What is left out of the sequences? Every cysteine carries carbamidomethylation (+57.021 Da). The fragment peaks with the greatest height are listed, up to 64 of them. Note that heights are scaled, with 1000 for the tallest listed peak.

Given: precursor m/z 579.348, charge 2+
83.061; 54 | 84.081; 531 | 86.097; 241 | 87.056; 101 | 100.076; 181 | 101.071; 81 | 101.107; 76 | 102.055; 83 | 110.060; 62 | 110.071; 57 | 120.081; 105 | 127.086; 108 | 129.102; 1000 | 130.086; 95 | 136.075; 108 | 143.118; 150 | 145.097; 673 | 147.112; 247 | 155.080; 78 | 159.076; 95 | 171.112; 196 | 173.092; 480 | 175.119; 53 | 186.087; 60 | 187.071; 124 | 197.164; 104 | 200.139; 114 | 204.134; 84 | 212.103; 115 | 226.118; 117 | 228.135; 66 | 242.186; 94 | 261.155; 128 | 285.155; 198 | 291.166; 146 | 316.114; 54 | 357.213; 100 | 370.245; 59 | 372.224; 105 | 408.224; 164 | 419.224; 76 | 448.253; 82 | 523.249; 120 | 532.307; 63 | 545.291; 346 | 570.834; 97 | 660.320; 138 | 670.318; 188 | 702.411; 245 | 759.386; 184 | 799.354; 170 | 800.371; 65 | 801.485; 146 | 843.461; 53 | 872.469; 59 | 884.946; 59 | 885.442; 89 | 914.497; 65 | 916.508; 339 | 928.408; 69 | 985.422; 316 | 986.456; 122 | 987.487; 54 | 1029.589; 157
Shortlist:
- KLDVGLLQSGK (prob. 99%)
Calculated mass: 1156.6816 Da
Intensity explained: 38%
Bond coverage: 9 of 10
Source protein: Microtubule-actin cross-linking factor 1 (A0A7M7Q4I4)
Residues: 5903-5913
Species: Nasonia vitripennis
Order taken from the database: G5-L6
Assigned peaks: 147.112 is y1 | 204.134 is y2 | 291.166 is y3 | 419.224 is y4 | 532.307 is y5 | 702.411 is y7 | 801.485 is y8 | 916.508 is y9 | 1029.589 is y10 | 242.186 is b2 | 357.213 is b3 | 129.102 is y1-18 | 130.086 is y1-17 | 101.107 is a1 | 570.834 is parent-17^2 | 84.081 is immonium K-17 | 86.097 is immonium L/I | 101.071 is immonium Q
Probably mixed in: ATGEEFDFNK [z=2] - 173.092 is b2 | 261.155 is y2 | 408.224 is y3 | 523.249 is y4 | 670.318 is y5 | 928.408 is y7 | 985.422 is y8

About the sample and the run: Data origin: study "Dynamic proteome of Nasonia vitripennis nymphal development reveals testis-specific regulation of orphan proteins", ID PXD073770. Origin (species): Nasonia vitripennis. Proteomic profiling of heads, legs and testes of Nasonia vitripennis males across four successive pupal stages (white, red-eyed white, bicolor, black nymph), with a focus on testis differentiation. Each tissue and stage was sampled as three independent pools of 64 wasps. Enzyme used for proteolysis: trypsin. Acquired on Q Exactive HF.